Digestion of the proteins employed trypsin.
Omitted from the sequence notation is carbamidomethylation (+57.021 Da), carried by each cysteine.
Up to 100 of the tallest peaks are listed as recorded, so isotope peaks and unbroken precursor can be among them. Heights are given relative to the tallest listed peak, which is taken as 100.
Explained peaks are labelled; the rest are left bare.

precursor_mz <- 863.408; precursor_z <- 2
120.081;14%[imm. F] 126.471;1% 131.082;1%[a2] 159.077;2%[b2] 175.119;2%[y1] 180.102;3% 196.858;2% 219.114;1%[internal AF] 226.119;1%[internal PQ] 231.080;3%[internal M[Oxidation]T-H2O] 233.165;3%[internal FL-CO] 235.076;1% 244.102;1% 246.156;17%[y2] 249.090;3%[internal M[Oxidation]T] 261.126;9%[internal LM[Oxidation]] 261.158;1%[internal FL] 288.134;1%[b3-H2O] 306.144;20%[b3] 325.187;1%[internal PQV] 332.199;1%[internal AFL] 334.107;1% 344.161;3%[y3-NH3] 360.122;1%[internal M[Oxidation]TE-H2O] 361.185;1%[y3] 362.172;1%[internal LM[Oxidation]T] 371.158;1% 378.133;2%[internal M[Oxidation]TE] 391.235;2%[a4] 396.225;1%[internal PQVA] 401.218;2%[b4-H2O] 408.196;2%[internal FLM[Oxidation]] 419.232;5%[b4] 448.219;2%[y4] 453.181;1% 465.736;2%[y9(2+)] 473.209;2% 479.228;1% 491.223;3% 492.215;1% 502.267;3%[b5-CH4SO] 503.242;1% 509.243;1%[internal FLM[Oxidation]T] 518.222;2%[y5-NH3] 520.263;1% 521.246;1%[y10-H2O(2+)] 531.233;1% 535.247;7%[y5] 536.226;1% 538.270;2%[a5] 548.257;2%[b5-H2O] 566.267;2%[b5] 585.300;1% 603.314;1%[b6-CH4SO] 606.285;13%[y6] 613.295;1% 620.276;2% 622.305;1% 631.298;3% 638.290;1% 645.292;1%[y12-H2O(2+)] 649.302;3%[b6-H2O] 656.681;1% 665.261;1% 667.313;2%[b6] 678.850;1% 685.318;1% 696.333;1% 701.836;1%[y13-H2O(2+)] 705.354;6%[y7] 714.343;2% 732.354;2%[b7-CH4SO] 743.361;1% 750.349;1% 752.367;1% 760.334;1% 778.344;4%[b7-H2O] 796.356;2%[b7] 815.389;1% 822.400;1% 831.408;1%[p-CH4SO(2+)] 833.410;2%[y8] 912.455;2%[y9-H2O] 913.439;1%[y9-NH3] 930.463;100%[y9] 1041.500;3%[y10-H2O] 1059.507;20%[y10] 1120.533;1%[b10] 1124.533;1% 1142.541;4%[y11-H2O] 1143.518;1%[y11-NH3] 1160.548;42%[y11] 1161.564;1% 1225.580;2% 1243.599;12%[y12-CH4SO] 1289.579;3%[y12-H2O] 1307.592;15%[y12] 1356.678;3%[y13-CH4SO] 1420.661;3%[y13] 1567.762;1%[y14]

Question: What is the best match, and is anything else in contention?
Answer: SAFLM[Oxidation]TEPQVASSDAR (confidence 0.99)

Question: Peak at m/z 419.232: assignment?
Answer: The peak at m/z 419.232 is b4: the first 4 residues (SAFL), charge 1+.

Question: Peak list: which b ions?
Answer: b2, b3, b4, b5, b6, b7 and b10.